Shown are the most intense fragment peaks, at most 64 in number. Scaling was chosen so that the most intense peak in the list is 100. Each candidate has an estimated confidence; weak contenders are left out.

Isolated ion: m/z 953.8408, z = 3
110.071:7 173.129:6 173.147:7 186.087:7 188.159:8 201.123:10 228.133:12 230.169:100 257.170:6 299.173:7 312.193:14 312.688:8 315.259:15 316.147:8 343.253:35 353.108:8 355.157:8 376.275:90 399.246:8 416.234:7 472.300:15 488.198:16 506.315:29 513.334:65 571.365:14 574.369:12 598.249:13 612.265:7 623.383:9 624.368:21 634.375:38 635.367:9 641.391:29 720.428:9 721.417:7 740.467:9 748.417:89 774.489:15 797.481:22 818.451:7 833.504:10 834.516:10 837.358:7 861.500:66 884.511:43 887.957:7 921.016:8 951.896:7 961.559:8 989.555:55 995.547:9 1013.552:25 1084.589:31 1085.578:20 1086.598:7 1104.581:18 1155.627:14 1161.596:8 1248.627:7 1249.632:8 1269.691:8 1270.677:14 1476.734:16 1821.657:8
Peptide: (tmt)-IYQNIQDGSLDLNAAESGVQHK(tmt) via the M+1 peak
Probability: 90%
Mods: a TMT 6/10/11-plex tag on the N-terminus and a TMT 6/10/11-plex tag on K22; Elemental formula: C118[13C]8H202N32[15N]2O41; Explained intensity: 78%; Bond coverage: 19 of 21; Measured neutral mass: 2858.501 Da (M+1 peak); Order not shown by the fragments: L10-D11, L12-N13
Assigned peaks: 110.071 -> imm H, 173.129 -> int. SL-CO, 186.087 -> int. NA, 201.123 -> int. SL, 228.133 -> int. NI, 230.169 -> tag ion, 257.170 -> y2^2, 299.173 -> int. LNA, 312.688 -> y3-NH3^2, 315.259 -> a1, 316.147 -> int. SLD, 343.253 -> b1, 376.275 -> y1, 399.246 -> y5^2, 506.315 -> b2, 513.334 -> y2, 623.383 -> y3-H2O, 624.368 -> y3-NH3, 634.375 -> b3, 641.391 -> y3, 740.467 -> y4, 748.417 -> b4, 797.481 -> y5, 833.504 -> a5, 861.500 -> b5, 884.511 -> y6, 961.559 -> a6, 989.555 -> b6, 995.547 -> y7-H2O, 1013.552 -> y7, 1084.589 -> y8, 1104.581 -> b7, 1155.627 -> y9, 1161.596 -> b8, 1248.627 -> b9, 1249.632 -> y21-H2O^2, 1476.734 -> b11

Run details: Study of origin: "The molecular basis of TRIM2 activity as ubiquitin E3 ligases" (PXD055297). Organisms in this study: Homo sapiens and Mus musculus. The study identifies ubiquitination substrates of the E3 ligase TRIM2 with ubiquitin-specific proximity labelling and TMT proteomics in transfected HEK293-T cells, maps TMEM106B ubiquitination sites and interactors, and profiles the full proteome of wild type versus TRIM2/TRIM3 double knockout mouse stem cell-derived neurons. Sample conditions: method: TMT isobaric labelling, high pH reversed-phase fractionation, nanoLC-MS/MS DDA; fraction: fraction 11. Digestion was done with trypsin. Fragmentation = HCD.